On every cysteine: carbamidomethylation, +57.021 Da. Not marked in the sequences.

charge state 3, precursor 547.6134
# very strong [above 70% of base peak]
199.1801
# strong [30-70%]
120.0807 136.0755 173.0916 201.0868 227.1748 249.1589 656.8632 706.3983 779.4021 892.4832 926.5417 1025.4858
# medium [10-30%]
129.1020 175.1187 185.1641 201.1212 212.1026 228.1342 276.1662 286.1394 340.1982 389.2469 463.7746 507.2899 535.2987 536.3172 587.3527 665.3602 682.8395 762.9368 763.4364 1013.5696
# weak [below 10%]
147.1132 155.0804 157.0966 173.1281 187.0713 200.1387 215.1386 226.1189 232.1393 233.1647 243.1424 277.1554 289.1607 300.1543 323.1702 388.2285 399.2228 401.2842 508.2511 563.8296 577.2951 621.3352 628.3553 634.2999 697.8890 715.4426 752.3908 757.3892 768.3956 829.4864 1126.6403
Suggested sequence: LYPNKPCFIFEGR [99%]
Modified residues: only the fixed ones
Elemental formula: C77H113N19O19S
Calculated monoisotopic mass: 1639.8181 Da
Error: +0.2 ppm
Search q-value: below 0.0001
Source protein: Very long-chain fatty acid transport protein (A0A7M7TCC7)
Taxon: Nasonia vitripennis
Fragment annotation: {"y1": 175.1187, "y2": 232.1393, "y4": 508.2511, "y5": 621.3352, "y6": 768.3956, "y8": 1025.4858, "y9(2+)": 577.2951, "y11(2+)": 682.8395, "b2": 277.1554, "a2": 249.1589, "internal PNK": 340.1982, "imm. F": 120.0807, "imm. Y": 136.0755}
Probable co-eluting peptide: LLVGELSPNKGELIR, charge 3, m/z 546.66; its peaks: b2 227.1748, y3 401.2842, y5 587.3527, y6 715.4426, y7 829.4864, y8 926.5417, y9 1013.5696

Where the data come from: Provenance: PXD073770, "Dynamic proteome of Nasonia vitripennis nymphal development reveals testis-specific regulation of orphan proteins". The biological source of the sample is Nasonia vitripennis. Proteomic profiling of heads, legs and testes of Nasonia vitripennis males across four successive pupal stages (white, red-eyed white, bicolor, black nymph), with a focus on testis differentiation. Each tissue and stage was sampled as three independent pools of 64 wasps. Cleavage enzyme: trypsin. The instrument used was Q Exactive HF.